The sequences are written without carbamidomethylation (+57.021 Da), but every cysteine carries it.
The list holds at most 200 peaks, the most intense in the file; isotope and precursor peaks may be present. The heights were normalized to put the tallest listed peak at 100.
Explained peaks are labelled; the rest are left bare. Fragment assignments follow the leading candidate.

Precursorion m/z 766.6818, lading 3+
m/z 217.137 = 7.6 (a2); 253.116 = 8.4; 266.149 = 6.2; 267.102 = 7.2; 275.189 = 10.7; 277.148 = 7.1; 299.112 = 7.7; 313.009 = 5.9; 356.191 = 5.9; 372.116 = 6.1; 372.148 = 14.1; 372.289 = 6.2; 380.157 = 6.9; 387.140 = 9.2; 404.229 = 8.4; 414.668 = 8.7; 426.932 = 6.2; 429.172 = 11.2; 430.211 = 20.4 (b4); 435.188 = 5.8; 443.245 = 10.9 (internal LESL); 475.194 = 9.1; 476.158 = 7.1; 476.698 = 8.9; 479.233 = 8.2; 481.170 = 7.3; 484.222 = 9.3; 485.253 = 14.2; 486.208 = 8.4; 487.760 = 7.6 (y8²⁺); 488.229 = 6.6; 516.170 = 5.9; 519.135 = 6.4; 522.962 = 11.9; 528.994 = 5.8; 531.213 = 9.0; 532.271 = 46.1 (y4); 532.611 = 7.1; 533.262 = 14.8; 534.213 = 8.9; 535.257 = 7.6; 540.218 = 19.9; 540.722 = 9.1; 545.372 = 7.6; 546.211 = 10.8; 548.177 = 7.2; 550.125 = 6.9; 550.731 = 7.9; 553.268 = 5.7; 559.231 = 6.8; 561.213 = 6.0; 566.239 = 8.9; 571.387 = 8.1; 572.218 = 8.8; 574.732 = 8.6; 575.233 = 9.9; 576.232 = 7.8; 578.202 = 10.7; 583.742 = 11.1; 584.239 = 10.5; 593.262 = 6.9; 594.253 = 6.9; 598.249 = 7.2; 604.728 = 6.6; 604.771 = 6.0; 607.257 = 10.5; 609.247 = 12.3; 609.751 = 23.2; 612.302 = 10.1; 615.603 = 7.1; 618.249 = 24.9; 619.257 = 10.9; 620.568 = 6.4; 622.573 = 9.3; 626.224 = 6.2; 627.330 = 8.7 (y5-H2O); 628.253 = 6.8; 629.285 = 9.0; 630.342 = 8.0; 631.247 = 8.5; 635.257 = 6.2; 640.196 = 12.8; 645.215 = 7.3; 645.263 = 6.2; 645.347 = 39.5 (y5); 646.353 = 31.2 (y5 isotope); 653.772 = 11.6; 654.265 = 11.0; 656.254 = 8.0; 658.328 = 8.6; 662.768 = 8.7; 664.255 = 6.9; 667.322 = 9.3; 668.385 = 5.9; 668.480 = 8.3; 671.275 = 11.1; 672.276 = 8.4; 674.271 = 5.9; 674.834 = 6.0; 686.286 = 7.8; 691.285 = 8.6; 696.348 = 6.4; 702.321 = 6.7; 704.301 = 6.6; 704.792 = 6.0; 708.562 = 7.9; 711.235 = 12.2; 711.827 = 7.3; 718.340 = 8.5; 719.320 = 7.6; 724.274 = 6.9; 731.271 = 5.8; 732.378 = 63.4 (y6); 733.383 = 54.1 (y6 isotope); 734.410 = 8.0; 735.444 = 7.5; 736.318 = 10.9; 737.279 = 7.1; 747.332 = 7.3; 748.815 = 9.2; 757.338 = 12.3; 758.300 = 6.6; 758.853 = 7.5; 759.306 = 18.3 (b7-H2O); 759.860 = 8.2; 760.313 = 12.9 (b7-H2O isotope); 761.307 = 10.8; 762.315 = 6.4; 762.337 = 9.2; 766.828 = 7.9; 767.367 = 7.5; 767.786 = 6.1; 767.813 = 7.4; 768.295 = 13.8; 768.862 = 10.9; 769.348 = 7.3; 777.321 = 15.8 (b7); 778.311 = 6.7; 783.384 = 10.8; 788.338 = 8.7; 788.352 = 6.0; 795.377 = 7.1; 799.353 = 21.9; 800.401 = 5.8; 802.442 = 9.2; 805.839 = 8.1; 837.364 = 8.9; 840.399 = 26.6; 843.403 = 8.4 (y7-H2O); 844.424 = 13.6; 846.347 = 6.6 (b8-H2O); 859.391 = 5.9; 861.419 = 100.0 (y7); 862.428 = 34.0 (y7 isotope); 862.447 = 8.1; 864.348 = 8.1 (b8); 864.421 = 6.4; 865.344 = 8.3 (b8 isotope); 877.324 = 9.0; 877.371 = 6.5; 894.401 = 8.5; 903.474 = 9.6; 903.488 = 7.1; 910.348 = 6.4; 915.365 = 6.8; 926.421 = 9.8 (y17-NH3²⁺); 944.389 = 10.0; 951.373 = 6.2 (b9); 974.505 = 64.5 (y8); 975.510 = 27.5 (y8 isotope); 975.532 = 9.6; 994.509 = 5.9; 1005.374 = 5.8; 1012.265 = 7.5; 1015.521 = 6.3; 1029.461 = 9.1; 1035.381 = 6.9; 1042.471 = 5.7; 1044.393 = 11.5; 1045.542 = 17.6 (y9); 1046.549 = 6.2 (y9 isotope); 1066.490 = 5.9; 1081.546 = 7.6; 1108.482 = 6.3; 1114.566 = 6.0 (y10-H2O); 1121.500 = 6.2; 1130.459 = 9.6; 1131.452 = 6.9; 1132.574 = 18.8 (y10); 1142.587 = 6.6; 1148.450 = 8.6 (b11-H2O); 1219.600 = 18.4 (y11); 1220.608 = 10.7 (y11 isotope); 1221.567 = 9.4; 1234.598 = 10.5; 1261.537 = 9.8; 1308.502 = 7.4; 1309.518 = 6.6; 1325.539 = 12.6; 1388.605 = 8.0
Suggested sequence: MIGQMESSSQSSALESLEEVR
Assignment confidence: confident
Next best: -
Molecular formula: C92H156N26O38S2 | Matched intensity: 32% | Residues whose order the peaks leave open: M1-Q4, M5-S7, E18-R21

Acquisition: Sample conditions: organism: Macaca fascicularis; material: sperm. The peptides result from digestion with trypsin. Instrument used: timsTOF Pro.